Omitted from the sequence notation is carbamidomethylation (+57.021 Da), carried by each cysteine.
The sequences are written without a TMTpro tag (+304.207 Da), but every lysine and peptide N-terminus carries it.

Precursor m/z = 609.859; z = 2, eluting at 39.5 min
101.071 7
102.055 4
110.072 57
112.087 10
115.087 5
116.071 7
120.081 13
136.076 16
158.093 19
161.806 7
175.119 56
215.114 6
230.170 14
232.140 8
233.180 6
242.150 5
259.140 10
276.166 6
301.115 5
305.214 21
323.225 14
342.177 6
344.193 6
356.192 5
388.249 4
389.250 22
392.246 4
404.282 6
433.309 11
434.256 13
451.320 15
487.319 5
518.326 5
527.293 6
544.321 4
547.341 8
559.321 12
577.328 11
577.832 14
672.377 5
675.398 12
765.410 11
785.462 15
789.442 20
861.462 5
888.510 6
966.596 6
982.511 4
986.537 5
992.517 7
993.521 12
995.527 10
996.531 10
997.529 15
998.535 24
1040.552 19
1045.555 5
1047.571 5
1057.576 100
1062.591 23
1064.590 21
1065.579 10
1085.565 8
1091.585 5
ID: ELQNVVGR
Confidence: 99%
Monoisotopic mass: 1217.7053 Da | Protein's organism: Homo sapiens | Order not shown by the fragments: none
Fragment matches:
175.12 → y1+
305.21 → whole tag
789.44 → b4+
158.09 → y1-NH3+
785.46 → y7+
434.26 → b1+
675.40 → b3+
112.09 → R-NH3 immonium
547.34 → b2+
232.14 → y2+
101.07 → Q immonium
888.51 → b5+
342.18 → internal-QNV
527.29 → y5-NH3+
215.11 → y2-NH3+
356.19 → internal-LQN
672.38 → y6+
544.32 → y5+
102.06 → E immonium

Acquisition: Sampled organism(s): Homo sapiens. Conditions of this sample: strain: PC3; fraction: 7. Enzyme used for proteolysis: trypsin. These are HCD spectra acquired on Q Exactive.